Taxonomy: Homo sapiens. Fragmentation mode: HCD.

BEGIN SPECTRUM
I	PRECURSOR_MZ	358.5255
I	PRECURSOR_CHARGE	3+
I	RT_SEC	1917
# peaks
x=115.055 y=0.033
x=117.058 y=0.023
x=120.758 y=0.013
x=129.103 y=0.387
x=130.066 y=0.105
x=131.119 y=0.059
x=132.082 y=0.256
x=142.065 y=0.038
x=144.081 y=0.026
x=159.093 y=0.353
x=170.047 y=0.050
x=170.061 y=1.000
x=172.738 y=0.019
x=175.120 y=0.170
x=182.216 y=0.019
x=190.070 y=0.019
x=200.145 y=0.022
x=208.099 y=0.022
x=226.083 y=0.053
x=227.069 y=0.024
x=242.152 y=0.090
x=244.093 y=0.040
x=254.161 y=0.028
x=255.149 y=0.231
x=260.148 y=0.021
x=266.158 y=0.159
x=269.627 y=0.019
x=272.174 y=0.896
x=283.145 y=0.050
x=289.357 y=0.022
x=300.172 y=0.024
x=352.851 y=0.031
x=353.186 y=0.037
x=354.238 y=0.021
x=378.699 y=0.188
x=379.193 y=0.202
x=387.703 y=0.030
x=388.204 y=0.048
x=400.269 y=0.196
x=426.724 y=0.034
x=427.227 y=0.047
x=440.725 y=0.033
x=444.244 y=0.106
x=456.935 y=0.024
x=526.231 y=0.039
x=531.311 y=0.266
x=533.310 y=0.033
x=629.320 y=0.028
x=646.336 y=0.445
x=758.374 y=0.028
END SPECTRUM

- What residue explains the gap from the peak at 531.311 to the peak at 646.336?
  Gap of 115.025 observed, consistent with residue mass 115.027 for aspartate (D).

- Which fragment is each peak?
  175.12  y(1) +R
272.17  y(2) +P
400.27  y(3) +K
531.31  y(4) +M
266.16  y(4)^2+
646.34  y(5) +D
387.70  y(6)^2+ +Q
444.24  y(7)^2+ +L
300.17  b(2) +WL
254.16  y(2)-H2O
255.15  y(2)-NH3
378.70  y(6)-H2O^2+
526.23  b(4)-NH3
352.85  precursor-NH3^3+
242.15  int LQ
244.09  int QD
159.09  imm. W
353.19  precursor-NH3^3+ 13C

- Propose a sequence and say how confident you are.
  WLQDMKPR (very strong, 99%)

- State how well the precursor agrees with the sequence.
  Compared with the calculated m/z (358.5235), the error amounts to +5.5 ppm.